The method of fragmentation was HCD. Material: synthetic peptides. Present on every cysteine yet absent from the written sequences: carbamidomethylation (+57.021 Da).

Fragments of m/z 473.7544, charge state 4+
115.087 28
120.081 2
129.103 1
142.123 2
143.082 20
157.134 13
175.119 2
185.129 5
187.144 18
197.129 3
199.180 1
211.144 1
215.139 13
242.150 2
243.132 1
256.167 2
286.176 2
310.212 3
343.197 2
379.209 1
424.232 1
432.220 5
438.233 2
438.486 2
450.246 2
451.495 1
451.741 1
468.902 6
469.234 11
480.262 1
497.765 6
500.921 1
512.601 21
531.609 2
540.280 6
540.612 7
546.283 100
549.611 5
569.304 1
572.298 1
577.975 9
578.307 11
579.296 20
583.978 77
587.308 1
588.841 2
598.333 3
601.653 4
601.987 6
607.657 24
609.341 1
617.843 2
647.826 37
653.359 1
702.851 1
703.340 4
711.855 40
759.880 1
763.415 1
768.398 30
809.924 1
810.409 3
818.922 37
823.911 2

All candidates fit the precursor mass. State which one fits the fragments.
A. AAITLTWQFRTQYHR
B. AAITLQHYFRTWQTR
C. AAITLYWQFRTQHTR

Final answer: B, AAITLQHYFRTWQTR.

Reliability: 0.99
Matched peaks: 115.087 is a(2); 120.081 is imm(F); 143.082 is b(2); 157.134 is internal AI-CO; 175.119 is y(1); 185.129 is internal AI; 187.144 is internal IT-CO; 197.129 is internal IT-H2O; 215.139 is internal IT; 242.150 is internal LQ; 256.167 is b(3); 286.176 is internal AIT; 343.197 is internal TLQ; 379.209 is internal LQH; 424.232 is y(6)^2; 432.220 is y(9)^3; 438.233 is y(13)^4; 438.486 is y(13)^4 13C; 497.765 is y(7)^2; 512.601 is y(11)^3; 546.283 is y(12)^3; 572.298 is y(4)-H2O; 579.296 is y(8)^2; 583.978 is y(13)^3; 607.657 is y(14)^3; 647.826 is y(9)^2; 702.851 is y(10)-H2O^2; 703.340 is y(10)-NH3^2; 711.855 is y(10)^2; 759.880 is y(11)-NH3^2; 768.398 is y(11)^2; 809.924 is y(12)-H2O^2; 810.409 is y(12)-NH3^2; 818.922 is y(12)^2